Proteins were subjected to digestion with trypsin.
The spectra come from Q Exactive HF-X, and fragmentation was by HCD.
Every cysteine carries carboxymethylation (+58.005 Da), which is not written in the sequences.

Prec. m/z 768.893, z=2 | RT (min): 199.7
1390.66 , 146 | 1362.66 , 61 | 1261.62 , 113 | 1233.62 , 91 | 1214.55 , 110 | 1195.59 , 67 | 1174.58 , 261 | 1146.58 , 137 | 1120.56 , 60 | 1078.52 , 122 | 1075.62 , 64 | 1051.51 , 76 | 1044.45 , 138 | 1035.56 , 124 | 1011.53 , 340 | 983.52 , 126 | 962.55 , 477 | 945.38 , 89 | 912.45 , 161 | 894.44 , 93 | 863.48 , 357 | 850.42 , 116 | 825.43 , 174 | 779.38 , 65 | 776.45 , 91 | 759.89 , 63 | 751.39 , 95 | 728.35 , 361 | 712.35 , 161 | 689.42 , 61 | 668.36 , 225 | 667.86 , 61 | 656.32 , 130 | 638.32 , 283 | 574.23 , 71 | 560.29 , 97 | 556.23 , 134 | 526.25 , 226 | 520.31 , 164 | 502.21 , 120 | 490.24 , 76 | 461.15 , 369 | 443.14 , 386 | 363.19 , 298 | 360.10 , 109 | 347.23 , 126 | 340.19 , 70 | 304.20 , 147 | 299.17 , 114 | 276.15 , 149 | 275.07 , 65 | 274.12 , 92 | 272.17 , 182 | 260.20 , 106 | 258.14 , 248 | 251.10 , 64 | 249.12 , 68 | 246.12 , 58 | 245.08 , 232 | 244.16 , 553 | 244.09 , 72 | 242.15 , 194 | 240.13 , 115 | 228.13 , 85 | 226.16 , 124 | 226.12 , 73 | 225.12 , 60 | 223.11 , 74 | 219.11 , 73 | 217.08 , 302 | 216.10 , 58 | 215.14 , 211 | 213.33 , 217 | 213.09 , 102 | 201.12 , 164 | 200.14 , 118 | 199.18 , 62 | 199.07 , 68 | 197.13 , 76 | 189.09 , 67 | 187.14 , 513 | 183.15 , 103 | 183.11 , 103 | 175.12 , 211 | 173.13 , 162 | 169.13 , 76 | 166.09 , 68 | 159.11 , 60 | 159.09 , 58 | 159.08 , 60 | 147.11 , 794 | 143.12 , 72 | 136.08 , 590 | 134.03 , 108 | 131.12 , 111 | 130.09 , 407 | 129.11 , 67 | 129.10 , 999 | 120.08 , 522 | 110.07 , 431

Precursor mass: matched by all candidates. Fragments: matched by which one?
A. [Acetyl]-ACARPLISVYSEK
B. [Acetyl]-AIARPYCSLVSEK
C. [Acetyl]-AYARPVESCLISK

A: [Acetyl]-ACARPLISVYSEK. Count of matched b and y ions: 14 for A, 6 for B and 3 for C.

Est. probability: 0.99
Fragment ions: 129.10 [y1-H2O+] | 147.11 [y1+] | 136.08 [imm(Y)] | 130.09 [y1-NH3+] | 1011.53 [b9+] | 363.19 [y3+] | 1174.58 [b10+] | 258.14 [y2-H2O+] | 526.25 [y4+] | 825.43 [b7+] | 912.45 [b8+] | 712.35 [b6+] | 276.15 [y2+] | 1390.66 [b12+] | 1035.56 [y9+] | 502.21 [b4+] | 1261.62 [b11+] | 894.44 [b8-H2O+] | 1233.62 [a11+] | 129.11 [imm(R)] | 275.07 [b2+] | 759.89 [parent-H2O++] | 1362.66 [a12+]